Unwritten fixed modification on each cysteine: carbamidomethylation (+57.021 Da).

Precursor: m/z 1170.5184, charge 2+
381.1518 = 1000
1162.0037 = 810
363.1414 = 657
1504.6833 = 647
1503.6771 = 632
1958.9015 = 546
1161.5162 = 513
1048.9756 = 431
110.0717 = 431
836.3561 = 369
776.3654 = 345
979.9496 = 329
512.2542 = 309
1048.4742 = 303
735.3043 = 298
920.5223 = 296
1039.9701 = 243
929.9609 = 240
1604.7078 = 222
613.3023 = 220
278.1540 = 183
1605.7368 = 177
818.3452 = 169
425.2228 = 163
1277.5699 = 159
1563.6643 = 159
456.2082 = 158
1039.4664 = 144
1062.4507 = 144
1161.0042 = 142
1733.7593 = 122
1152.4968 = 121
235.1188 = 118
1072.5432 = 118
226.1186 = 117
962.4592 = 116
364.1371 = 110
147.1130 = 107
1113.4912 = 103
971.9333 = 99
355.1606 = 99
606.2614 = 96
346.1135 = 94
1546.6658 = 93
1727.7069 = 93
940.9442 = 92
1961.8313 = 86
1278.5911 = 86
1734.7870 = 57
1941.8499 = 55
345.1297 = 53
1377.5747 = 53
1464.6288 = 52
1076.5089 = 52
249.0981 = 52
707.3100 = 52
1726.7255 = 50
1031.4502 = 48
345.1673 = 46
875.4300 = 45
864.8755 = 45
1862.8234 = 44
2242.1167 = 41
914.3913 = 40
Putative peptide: NEHPQETPESNNSVYTSFMK picked at isotope +1 (confidence 90%)
Mods: none | Monoisotopic mass: 2338.0172 Da | Share of listed intensity explained: 78% | Source protein: 5'-AMP-activated protein kinase subunit gamma-1 (PRKAG1, P54619) | Protein positions: 15-34 | Organism: Homo sapiens | Order not fixed by the main ion series: N1-E2, P4-Q5, P8-E9, S10-N11
Peak identities: 110.0717 [imm H] | 147.1130 [y1] | 226.1186 [internal-PQ] | 235.1188 [internal-HP] | 278.1540 [y2] | 355.1606 [internal-PQE] | 363.1414 [b3-18] | 381.1518 [b3] | 425.2228 [y3] | 456.2082 [internal-PQET] | 512.2542 [y4] | 606.2614 [b5] | 613.3023 [y5] | 707.3100 [a6] | 735.3043 [b6] | 776.3654 [y6] | 818.3452 [b7-18] | 836.3561 [b7] | 875.4300 [y7] | 914.3913 [b16^2] | 962.4592 [y8] | 979.9496 [y17^2] | 1031.4502 [b18^2] | 1039.4664 [y18-18^2] | 1039.9701 [y18-17^2] | 1048.4742 [y18^2] | 1048.9756 [y18^2 M+1] | 1062.4507 [b9] | 1076.5089 [y9] | 1161.0042 [precursor-18^2] | 1161.5162 [precursor-17^2] | 1277.5699 [y11] | 1377.5747 [b12] | 1503.6771 [y13] | 1504.6833 [y13 M+1] | 1546.6658 [b14-17] | 1563.6643 [b14] | 1604.7078 [y14] | 1726.7255 [b15] | 1733.7593 [y15] | 1941.8499 [y17-17] | 1958.9015 [y17]

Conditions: In terms of species, the sample is from Homo sapiens. These are HCD spectra.